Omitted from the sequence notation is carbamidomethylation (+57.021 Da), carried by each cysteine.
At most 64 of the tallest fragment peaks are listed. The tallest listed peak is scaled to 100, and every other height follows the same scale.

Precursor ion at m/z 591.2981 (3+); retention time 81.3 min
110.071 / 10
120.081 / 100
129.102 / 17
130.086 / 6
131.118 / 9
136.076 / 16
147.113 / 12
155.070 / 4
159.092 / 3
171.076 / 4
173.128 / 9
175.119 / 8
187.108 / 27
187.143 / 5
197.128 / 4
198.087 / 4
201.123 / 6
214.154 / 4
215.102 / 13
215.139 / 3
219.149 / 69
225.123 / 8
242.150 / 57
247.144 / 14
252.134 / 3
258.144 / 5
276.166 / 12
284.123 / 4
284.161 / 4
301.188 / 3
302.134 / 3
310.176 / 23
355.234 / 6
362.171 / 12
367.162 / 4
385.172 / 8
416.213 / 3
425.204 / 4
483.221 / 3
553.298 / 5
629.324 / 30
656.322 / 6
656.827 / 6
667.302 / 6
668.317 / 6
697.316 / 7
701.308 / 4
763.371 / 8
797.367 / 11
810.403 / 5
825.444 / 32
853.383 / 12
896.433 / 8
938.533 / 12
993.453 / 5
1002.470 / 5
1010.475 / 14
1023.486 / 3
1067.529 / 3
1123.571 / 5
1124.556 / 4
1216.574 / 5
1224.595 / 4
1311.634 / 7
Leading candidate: FVDVSTLNVEDKDYK - confident
Mods: none; Chemical formula: C79H122N18O28; Precursor error: +2.7 ppm; Bonds covered: 13 of 14; Source protein: A-kinase anchor protein 4 (AKAP4, Q5JQC9); Precursor neutral mass: 1770.872 Da; Residues the ladder does not order: F1-V2
Annotation:
  120.08 imm F
  129.10 y1-H2O
  130.09 y1-NH3
  136.08 imm Y
  147.11 y1
  187.11 internal-VS
  187.14 internal-TL-CO
  197.13 internal-TL-H2O
  215.10 internal-VD
  215.14 internal-TL
  219.15 a2
  247.14 b2
  284.12 internal-DVS-H2O
  302.13 internal-DVS
  310.18 y2
  362.17 b3
  416.21 internal-STLN
  425.20 y3
  553.30 y4
  656.32 y11++
  656.83 y11++ isotope
  668.32 y5
  763.37 y13++
  797.37 y6
  896.43 y7
  993.45 y8-NH3
  1010.48 y8
  1123.57 y9
  1224.60 y10
  1311.63 y11

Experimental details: The sample analysed here came from Homo sapiens. Sample conditions: material: ejaculated spermatozoa. The method of fragmentation was HCD.